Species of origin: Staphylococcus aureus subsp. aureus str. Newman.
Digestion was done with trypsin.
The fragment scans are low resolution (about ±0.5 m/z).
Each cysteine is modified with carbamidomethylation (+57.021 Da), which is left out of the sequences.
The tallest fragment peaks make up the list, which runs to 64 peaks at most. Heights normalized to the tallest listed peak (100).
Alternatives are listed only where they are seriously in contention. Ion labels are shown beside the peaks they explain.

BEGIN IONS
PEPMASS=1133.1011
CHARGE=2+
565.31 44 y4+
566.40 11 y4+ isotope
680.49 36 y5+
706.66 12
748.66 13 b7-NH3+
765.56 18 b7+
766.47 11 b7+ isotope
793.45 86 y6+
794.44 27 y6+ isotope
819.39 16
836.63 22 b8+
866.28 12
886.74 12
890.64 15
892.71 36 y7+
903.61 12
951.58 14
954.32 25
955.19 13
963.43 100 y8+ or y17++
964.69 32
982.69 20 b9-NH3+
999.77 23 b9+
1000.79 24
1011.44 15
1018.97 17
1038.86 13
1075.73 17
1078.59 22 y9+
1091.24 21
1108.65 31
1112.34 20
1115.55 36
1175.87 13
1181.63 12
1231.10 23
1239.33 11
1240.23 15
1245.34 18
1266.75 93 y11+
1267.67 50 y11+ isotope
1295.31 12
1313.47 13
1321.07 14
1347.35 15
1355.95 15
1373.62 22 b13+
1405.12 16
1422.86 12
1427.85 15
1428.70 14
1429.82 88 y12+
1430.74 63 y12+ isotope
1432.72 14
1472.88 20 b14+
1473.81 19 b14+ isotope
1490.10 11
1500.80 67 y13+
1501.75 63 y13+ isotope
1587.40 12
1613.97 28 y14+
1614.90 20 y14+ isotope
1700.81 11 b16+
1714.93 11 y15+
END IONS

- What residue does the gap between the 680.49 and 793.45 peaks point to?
  The spacing comes out at 112.96. That corresponds to leucine or isoleucine (L/I), residue mass 113.08.

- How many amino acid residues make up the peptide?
  The peptide is 20 residues long.

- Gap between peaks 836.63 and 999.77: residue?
  Observed 163.14, residue mass 163.06, matched to tyrosine (Y).

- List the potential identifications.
  LLNPLTLAYMGDAVLDQYVR (0.99)